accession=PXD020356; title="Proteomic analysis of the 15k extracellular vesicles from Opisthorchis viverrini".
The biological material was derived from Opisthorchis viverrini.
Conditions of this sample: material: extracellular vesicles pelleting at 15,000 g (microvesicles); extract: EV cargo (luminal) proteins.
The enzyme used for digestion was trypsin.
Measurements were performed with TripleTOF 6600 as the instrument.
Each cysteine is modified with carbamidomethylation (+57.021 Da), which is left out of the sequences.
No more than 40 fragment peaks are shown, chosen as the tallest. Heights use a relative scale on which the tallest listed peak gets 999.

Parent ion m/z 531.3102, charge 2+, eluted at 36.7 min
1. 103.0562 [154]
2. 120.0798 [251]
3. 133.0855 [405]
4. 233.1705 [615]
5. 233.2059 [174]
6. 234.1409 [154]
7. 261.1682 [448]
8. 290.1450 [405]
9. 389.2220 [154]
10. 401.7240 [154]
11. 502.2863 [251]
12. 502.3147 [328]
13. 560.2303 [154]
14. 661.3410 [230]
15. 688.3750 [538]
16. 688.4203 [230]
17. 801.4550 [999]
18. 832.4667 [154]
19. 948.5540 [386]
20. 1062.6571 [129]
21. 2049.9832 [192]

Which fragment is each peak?
imm(F) (120.0798), y2 (290.1450), y3 (389.2220), y5 (688.3750), y6 (801.4550)

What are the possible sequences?
LFLWLVDR
Reliability: 95%
Could also be: -

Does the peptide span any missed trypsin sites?
Missed cleavages: none.

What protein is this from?
Myosin head (T265_07991, A0A074ZLR6), residues 649 to 656 (shared; other genes: 1).

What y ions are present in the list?
y2, y3, y5 and y6.

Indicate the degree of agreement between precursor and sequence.
Error in ppm: -1.0 (calculated m/z 531.3108).